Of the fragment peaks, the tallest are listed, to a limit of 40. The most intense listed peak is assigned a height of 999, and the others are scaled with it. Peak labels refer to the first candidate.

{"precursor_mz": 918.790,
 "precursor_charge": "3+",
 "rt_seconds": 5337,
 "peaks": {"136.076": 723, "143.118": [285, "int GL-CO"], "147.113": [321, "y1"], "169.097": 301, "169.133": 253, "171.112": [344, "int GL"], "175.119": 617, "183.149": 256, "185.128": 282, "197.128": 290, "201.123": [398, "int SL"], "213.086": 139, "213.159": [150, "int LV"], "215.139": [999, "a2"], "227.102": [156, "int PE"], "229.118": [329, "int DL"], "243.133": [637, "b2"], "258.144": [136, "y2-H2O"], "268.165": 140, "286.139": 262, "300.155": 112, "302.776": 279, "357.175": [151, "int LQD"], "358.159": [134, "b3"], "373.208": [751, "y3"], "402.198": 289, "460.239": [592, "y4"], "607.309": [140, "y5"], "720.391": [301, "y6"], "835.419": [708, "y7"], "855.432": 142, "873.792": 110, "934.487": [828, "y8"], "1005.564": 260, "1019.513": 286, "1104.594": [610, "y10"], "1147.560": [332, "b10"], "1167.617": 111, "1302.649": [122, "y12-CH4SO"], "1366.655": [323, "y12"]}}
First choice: IEDGFSLKEQLQDM(+15.99)GLVDLFSPEK
Chance of being right: 0.99
Competing matches: nothing close
PTMs: oxidation on M14 | Molecular formula: C122H192N28O42S | Theoretical neutral mass: 2753.3470 Da | Share of listed intensity explained: 64% | Cleavages seen: 12 of 23 | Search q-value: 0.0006 | Measured neutral mass: 2753.348 Da

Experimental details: Recorded for this sample: organism: Homo sapiens (ancient); material: dental calculus; extract: demineralized, SP3 protein extraction. Proteins were digested with trypsin. Instrument: Q Exactive.